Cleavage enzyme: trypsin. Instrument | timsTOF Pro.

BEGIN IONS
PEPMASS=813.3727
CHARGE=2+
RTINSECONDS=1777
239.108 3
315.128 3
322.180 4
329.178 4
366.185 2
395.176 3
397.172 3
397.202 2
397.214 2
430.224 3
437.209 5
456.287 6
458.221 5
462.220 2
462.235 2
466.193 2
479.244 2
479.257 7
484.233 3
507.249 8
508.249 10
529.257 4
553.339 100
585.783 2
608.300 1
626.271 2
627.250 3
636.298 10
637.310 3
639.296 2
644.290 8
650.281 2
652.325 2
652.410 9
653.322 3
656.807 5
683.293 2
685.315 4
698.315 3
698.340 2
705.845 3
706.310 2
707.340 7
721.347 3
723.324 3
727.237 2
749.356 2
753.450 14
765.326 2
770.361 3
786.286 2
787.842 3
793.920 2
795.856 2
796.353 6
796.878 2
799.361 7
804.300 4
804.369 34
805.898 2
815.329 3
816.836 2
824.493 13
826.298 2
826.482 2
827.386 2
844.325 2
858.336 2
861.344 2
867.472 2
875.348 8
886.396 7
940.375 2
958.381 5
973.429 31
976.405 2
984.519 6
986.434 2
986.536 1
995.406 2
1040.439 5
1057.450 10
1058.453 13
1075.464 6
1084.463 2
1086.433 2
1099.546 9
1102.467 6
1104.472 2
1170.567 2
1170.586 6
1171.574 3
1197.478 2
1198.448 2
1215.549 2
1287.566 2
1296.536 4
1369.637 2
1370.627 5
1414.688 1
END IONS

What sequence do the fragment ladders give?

Neutral mass 1624.731 Da (precursor m/z 813.3727, 2+).

We read the y series from the C-terminus, starting from water plus a proton (19.018):
y2 322.180: +303.162 = a gap, perhaps F + R
y3 437.209: +115.029 = D
y4 508.249: +71.040 = A
y5 636.298: +128.049 = Q
y6 799.361: +163.063 = Y
y7 886.396: +87.035 = S
y8 973.429: +87.033 = S
y9 1102.467: +129.038 = E
y10 1215.549: +113.082 = L/I
y12 1369.637: +154.088 = a gap, perhaps G + P
MH+ minus the last y ion: 256.10 = perhaps Q + Q

Beginning at a proton (1.007), read the b ions from the N-terminus:
b? 653.322: +652.315 = a gap that this step does not resolve
b? 827.386: +174.064 = perhaps S + S

So far the sequence reads <gap 256.10><gap 154.088>LESSYQAD<gap 303.162>, with masses in place of the unread parts. Mass does not tell L from I, so L stands for either.

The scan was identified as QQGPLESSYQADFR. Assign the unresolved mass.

Gap 256.10 -> QQ (256.117)
Gap 154.088 -> GP (154.074)
Gap 303.162 -> FR (303.170)
The whole peptide comes to 1624.748 Da, against 1624.731 measured.

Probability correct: 99%
Ions assigned: b2-H2O at 239.108; internal QAD at 315.128; y2 at 322.180; internal GPLE at 397.202; y3 at 437.209; b5-NH3 at 507.249; y4 at 508.249; y5 at 636.298; b6 at 653.322; y11(2+) at 656.807; y12(2+) at 685.315; b7-NH3 at 723.324; y13(2+) at 749.356; y6 at 799.361; p-H2O(2+) at 804.369; b8 at 827.386; y7 at 886.396; y8 at 973.429; y9-H2O at 1084.463; y9 at 1102.467; y10 at 1215.549; b12-NH3 at 1287.566; y12 at 1369.637